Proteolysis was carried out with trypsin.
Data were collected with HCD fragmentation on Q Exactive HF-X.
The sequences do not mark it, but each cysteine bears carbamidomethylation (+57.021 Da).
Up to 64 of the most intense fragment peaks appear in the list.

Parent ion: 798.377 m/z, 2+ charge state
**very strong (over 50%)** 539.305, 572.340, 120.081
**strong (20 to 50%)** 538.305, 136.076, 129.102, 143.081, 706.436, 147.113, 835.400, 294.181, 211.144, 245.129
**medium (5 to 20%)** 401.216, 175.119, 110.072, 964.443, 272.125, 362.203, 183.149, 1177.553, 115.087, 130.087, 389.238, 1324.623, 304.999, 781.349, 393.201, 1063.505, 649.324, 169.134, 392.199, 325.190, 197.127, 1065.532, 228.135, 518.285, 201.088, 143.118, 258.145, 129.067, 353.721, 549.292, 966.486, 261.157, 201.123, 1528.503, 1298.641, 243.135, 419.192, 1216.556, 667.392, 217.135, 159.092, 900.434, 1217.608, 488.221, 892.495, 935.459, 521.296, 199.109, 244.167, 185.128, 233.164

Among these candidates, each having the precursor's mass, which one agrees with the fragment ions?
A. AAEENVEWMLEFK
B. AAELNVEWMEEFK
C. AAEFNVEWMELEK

C
b and y ions that find a matching peak: 5 for A, 5 for B and 12 for C.

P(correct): 99%
Peak assignments: 115.09 -> a2, 120.08 -> imm. F, 129.10 -> y1-H2O, 130.09 -> y1-NH3, 143.08 -> b2, 147.11 -> y1, 159.09 -> imm. W, 258.15 -> y2-H2O, 272.13 -> b3, 389.24 -> y3, 419.19 -> b4, 518.29 -> y4, 649.32 -> y5, 835.40 -> y6, 964.44 -> y7, 1063.51 -> y8, 1177.55 -> y9, 1324.62 -> y10